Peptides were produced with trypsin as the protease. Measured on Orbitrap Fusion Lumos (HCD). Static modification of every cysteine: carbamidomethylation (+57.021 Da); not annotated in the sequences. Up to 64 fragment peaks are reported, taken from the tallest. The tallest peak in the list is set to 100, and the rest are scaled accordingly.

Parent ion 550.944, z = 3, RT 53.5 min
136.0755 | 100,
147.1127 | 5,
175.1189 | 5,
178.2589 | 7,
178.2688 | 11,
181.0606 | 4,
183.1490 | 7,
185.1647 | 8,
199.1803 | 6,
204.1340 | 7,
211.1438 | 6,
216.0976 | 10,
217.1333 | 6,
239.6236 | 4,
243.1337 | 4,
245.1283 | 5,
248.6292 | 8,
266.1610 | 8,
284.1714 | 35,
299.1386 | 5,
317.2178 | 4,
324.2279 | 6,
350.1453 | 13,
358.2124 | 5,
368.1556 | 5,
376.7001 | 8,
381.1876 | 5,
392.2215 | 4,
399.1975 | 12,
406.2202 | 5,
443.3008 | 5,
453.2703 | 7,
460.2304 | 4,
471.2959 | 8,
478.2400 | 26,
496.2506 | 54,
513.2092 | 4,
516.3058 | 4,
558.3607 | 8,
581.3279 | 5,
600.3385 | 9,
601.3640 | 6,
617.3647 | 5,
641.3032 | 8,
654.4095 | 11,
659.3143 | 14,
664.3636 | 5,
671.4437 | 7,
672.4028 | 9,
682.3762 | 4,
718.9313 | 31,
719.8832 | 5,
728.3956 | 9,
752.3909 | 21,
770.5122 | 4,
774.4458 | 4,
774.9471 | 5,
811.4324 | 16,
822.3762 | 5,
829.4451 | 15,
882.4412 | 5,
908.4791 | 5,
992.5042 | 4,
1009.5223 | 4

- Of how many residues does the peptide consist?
  It has 13 residues.

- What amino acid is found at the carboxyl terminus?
  Lysine, written K.

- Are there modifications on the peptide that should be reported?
  Affirmative: deamidation on N11.

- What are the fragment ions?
  147.1127 is y1 +K; 284.1714 is y2 +H; 399.1975 is y3 +N(+0.98); 496.2506 is y4 +P; 248.6292 is y4^2; 659.3143 is y5 +Y; 822.3762 is y6 +Y; 245.1283 is b2 +FP; 358.2124 is b3 +L; 471.2959 is b4 +I; 600.3385 is b5 +E; 728.3956 is b6 +Q; 829.4451 is b7 +T; 992.5042 is b8 +Y; 266.1610 is y2-H2O; 381.1876 is y3-H2O; 478.2400 is y4-H2O; 811.4324 is b7-H2O; 217.1333 is a2; 443.3008 is a4; 183.1490 is internal PL-CO; 211.1438 is internal PL; 243.1337 is internal IE; 324.2279 is internal PLI; 350.1453 is internal PN(+0.98)H; 453.2703 is internal PLIE; 513.2092 is internal YPN(+0.98)H; 581.3279 is internal PLIEQ; 682.3762 is internal PLIEQT; 136.0755 is imm(Y)

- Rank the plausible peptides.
  FPLIEQTYYPN(+0.98)HK
Probability: 95%
Alternative assignments: none found